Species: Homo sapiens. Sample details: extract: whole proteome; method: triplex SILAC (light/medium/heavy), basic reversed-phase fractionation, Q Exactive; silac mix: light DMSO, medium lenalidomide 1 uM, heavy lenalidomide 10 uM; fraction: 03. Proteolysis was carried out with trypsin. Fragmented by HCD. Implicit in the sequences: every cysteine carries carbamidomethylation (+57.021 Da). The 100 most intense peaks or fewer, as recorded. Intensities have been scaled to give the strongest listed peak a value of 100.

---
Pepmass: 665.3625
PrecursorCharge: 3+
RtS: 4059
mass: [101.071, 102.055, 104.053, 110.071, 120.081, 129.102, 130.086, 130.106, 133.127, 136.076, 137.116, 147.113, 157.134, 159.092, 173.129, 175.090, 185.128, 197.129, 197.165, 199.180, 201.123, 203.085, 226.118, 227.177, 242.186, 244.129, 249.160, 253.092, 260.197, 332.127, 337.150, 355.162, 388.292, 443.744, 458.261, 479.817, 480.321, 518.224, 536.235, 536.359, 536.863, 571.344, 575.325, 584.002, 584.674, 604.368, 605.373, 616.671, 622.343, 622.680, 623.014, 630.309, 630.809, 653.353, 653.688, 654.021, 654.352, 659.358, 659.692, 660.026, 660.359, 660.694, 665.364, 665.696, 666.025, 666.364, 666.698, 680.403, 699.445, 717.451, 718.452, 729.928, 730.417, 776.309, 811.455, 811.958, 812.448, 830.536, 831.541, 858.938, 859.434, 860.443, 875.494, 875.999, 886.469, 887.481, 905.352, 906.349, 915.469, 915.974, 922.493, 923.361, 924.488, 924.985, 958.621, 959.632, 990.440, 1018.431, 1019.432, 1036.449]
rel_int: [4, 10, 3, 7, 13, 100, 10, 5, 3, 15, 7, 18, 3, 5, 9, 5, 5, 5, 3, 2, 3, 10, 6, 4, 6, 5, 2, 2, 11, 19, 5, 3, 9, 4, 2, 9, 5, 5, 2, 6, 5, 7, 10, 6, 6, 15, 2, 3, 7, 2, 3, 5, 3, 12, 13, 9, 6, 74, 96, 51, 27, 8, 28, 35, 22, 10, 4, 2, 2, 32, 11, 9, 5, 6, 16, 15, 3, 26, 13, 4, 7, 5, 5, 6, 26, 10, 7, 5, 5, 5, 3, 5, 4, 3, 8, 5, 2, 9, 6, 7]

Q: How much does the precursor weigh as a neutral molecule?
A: The calculation (m/z − 1.00728) × 3 returns 1993.066 Da.

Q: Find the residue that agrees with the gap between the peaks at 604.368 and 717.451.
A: The peaks are 113.083 apart, matching leucine or isoleucine (L/I) with residue mass 113.084.

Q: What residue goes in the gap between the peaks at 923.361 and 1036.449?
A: The step is 113.088; leucine or isoleucine (L/I) has residue mass 113.084 and matches it.

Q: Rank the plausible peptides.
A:
#1 EDKYEEEIKILTDKLK: 99%

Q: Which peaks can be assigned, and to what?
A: y1 at 147.113, y2 at 260.197, y3 at 388.292, y5 at 604.368, y6 at 717.451, y7 at 830.536, y8 at 958.621, y8++ at 479.817, y9++ at 536.359, y12++ at 729.928, y13++ at 811.455, y14++ at 875.494, y14+++ at 584.002, y15+++ at 622.343, b4 at 536.235, b7 at 923.361, b8 at 1036.449, b15++ at 924.488, y1-H2O at 129.102, y1-NH3 at 130.086, y2-H2O at 242.186, y6-H2O at 699.445, b3-H2O at 355.162, b4-H2O at 518.224, b6-H2O at 776.309, b7-H2O at 905.352, b8-H2O at 1018.431, b10-H2O++ at 630.309, b14-H2O++ at 858.938, b14-NH3++ at 859.434, b15-H2O++ at 915.469, a1 at 102.055, parent-H2O+++ at 659.358, parent+++ at 665.364, int IL-CO at 199.180, int IL at 227.177, int DK at 244.129, int LTDK at 458.261, immonium Y at 136.076, y1-H2O iso1 at 130.106, y8++ iso1 at 480.321, y9++ iso1 at 536.863, y5 iso1 at 605.373, y15+++ iso1 at 622.680, y15+++ iso2 at 623.014, b10-H2O++ iso1 at 630.809, parent-H2O+++ iso1 at 659.692, parent-H2O+++ iso2 at 660.026, parent-H2O+++ iso3 at 660.359, parent+++ iso1 at 665.696, parent+++ iso2 at 666.025, parent+++ iso3 at 666.364, y6 iso1 at 718.452, y13++ iso1 at 811.958, y7 iso1 at 831.541, y14++ iso1 at 875.999, b7-H2O iso1 at 906.349, b15-H2O++ iso1 at 915.974, b15++ iso1 at 924.985, y8 iso1 at 959.632, b8-H2O iso1 at 1019.432